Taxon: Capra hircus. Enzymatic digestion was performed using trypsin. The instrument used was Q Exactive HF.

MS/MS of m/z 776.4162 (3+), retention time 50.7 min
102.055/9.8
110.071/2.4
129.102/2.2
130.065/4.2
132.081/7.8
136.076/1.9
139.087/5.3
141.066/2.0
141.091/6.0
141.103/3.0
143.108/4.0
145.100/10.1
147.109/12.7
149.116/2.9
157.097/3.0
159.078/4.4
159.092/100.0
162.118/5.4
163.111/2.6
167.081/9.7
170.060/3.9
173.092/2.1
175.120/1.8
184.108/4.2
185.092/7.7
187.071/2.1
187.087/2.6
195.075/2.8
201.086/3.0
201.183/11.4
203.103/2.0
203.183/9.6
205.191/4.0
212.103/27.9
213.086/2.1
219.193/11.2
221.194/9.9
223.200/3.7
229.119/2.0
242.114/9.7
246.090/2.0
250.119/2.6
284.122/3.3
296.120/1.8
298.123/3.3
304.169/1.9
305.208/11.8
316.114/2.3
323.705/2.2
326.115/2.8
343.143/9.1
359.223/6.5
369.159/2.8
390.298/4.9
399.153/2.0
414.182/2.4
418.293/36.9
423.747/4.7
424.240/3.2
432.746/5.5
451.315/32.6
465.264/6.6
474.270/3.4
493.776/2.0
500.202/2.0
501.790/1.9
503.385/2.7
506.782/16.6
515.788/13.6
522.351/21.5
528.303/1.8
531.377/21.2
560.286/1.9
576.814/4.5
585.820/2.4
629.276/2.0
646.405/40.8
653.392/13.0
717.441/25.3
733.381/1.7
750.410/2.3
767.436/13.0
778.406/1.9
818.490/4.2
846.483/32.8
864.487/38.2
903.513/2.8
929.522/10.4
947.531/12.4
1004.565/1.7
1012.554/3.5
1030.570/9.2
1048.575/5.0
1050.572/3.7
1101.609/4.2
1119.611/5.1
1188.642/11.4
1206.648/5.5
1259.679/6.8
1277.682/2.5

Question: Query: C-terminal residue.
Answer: Lysine [K].

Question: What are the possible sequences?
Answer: (itraq8)-LIDAETTASAWPNMAK(itraq8) - 99%

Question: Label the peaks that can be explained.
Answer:
451.32  y1 +K(itraq8)
522.35  y2 +A
653.39  y3 +M
767.44  y4 +N
864.49  y5 +P
432.75  y5(2+)
1050.57  y6 +W
418.29  b1 +(itraq8)-L
531.38  b2 +I
646.41  b3 +D
717.44  b4 +A
846.48  b5 +E
947.53  b6 +T
1048.58  b7 +T
1119.61  b8 +A
1206.65  b9 +S
1277.68  b10 +A
750.41  y4-NH3
929.52  b6-H2O
1030.57  b7-H2O
1101.61  b8-H2O
1188.64  b9-H2O
1259.68  b10-H2O
390.30  a1
503.39  a2
818.49  a5
173.09  int. TA
184.11  int. PN-CO
185.09  int. TT-H2O
187.07  int. DA
201.09  int. AE
203.10  int. TT
212.10  int. PN
229.12  int. ID
246.09  int. NM
316.11  int. DAE
343.14  int. PNM
102.06  immonium E
159.09  immonium W

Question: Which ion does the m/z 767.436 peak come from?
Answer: Ion y4 is the peak at m/z 767.436: the last 4 residues (NMAK), charge 1+.

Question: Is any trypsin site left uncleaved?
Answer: The peptide contains none.

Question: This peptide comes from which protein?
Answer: Triokinase/FMN cyclase (TKFC, A0A452FQN0), residues 373 to 388; number of other genes with the same peptide: 3.

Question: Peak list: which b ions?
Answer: b1, b2, b3, b4, b5, b6, b7, b8, b9 and b10.